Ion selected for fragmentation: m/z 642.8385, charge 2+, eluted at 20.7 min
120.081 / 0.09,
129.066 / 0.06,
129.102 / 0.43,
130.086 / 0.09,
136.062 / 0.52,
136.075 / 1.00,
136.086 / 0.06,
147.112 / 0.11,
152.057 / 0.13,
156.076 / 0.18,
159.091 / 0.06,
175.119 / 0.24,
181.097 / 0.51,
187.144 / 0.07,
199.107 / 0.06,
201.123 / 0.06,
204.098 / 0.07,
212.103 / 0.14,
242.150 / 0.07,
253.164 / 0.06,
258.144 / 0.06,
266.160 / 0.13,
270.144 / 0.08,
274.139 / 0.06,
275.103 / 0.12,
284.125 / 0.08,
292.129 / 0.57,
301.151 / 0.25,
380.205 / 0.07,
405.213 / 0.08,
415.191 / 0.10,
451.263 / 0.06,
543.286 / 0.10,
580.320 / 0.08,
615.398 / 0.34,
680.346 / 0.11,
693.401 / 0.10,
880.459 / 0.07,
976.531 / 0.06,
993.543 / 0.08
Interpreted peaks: {"y(2)": 204.098, "y(3)": 301.151, "y(4)": 415.191, "y(5)": 543.286, "y(6)": 680.346, "y(8)": 880.459, "y(9)": 993.543, "b(2)": 292.129, "b(3)": 405.213, "y(3)-NH3": 284.125, "y(9)-NH3": 976.531, "b(2)-NH3": 275.103, "LS internal": 201.123, "NP internal": 212.103, "QL internal": 242.150, "HK internal": 266.160, "HKN internal": 380.205, "LSIH internal": 451.263, "Imm-Y": 136.075}
Rank 1: YQLSIHKNPNA - confident, 99%
Modifications: none; Formula: C57H89N17O17; Error: +0.2 ppm; Matched intensity: 49%; Bonds covered: 7 of 10; Protein's organism: Mus musculus

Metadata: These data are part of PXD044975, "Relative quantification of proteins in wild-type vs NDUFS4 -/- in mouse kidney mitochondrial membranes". This sample is of Mus musculus origin. Sample details: material: kidney mitochondrial membranes; genotype: wild type; health: healthy; time: age 4-5 weeks. The digesting enzyme was trypsin. The instrument was Q Exactive HF, and the fragmentation method was HCD.